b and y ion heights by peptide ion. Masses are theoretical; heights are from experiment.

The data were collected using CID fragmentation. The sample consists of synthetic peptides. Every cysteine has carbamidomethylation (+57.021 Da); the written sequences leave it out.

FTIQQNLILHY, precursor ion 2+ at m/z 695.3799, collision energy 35
249.12:13 (b2)
319.14:34 (y2)
362.21:2 (b3)
432.22:36 (y3)
490.27:15 (b4)
514.78:17 (y8^2+)
545.31:98 (y4)
571.32:85 (y9^2+)
604.84:98 (b10^2+)
618.32:15 (b5)
621.85:12 (y10^2+)
658.39:100 (y5)
732.37:33 (b6)
772.44:60 (y6)
845.45:23 (b7)
900.49:77 (y7)
958.54:13 (b8)
1028.55:65 (y8)
1071.62:12 (b9)
1141.64:30 (y9)
1208.68:2 (b10)
1242.68:3 (y10)

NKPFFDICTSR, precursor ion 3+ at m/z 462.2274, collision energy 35
175.12:6 (y1)
182.10:1 (y3^2+)
243.15:8 (b2)
244.14:2 (b4^2+)
262.12:32 (y4^2+)
262.15:32 (y2)
317.67:5 (b5^2+)
318.66:25 (y5^2+)
340.20:1 (b3)
363.20:37 (y3)
375.18:25 (b6^2+)
376.17:14 (y6^2+)
431.73:67 (b7^2+)
487.27:4 (b4)
511.74:32 (b8^2+)
523.23:100 (y4)
523.24:100 (y8^2+)
571.77:21 (y9^2+)
605.78:3 (b10^2+)
634.33:8 (b5)
636.31:14 (y5)
749.36:43 (b6)
751.34:9 (y6)
862.45:11 (b7)
898.41:1 (y7)
1022.48:1 (b8)
1045.48:1 (y8)

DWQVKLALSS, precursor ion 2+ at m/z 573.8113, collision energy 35
193.08:23 (y2)
302.11:29 (b2)
306.17:16 (y3)
329.17:1 (b5^2+)
359.23:3 (y7^2+)
377.20:4 (y4)
421.23:1 (b7^2+)
423.26:5 (y8^2+)
430.17:24 (b3)
477.77:8 (b8^2+)
490.29:13 (y5)
516.30:5 (y9^2+)
521.29:56 (b9^2+)
529.24:45 (b4)
618.38:51 (y6)
657.34:6 (b5)
717.45:47 (y7)
770.42:12 (b6)
841.46:54 (b7)
845.51:58 (y8)
954.54:100 (b8)
1031.59:1 (y9)
1041.57:6 (b9)

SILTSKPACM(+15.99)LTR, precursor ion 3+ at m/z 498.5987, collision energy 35
175.12:1 (y1)
195.13:1 (y3^2+)
201.12:11 (b2)
268.65:1 (y4^2+)
276.17:1 (y2)
314.21:4 (b3)
348.66:1 (y5^2+)
364.22:1 (b7^2+)
384.18:1 (y6^2+)
389.25:1 (y3)
399.74:1 (b8^2+)
415.26:2 (b4)
479.75:2 (b9^2+)
496.75:1 (y8^2+)
502.29:1 (b5)
536.29:1 (y4)
540.27:8 (y9^2+)
553.27:1 (b10^2+)
590.79:28 (y10^2+)
630.38:1 (b6)
647.34:100 (y11^2+)
660.34:1 (b12^2+)
696.32:1 (y5)
703.88:1 (y12^2+)
727.43:1 (b7)
767.35:1 (y6)
798.47:1 (b8)
864.41:1 (y7)
958.50:1 (b9)
992.50:1 (y8)
1218.62:1 (b11)